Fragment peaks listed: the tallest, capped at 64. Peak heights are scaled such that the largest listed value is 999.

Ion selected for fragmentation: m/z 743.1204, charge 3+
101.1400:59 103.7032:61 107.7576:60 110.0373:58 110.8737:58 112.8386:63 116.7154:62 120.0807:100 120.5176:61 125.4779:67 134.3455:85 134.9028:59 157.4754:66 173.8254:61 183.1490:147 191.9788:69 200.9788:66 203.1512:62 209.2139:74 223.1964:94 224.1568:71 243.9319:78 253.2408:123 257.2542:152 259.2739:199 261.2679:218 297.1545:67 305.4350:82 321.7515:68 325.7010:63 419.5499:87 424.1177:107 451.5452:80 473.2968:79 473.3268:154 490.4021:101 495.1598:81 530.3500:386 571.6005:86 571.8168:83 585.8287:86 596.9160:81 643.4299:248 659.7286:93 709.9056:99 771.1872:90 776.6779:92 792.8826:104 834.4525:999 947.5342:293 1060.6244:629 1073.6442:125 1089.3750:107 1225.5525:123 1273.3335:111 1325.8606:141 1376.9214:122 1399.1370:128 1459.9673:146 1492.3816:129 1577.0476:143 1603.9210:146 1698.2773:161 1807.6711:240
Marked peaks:
y2 +PK[+229.1629]: 473.33
y3 +G: 530.35
y4 +I: 643.43
b6: 834.45
b7 +I: 947.53
b8 +L: 1060.62
Leading candidate: [+229.1629]-YVAVGDILPINTVIGPK[+229.1629] - 90%
Matched intensity: 32%; Backbone bonds with an ion: 6 of 16; Protein: Heat shock 70 kDa protein 12B (MGAL_10B069578, A0A8B6DFE8); Stretches of unproven order: Y1-D6, P9-V13, P16-K17

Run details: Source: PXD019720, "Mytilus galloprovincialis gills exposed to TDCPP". organism=Mytilus galloprovincialis. Sample conditions: run type: fraction series; material: gills; mixed conditions: control, solvent control (acetone) and TDCPP 10 µg/L at 7 and 28 days; extract: high pH reversed-phase peptide fraction; fraction: fraction 7. The peptides result from digestion with trypsin. The spectra were recorded on LTQ Orbitrap Elite.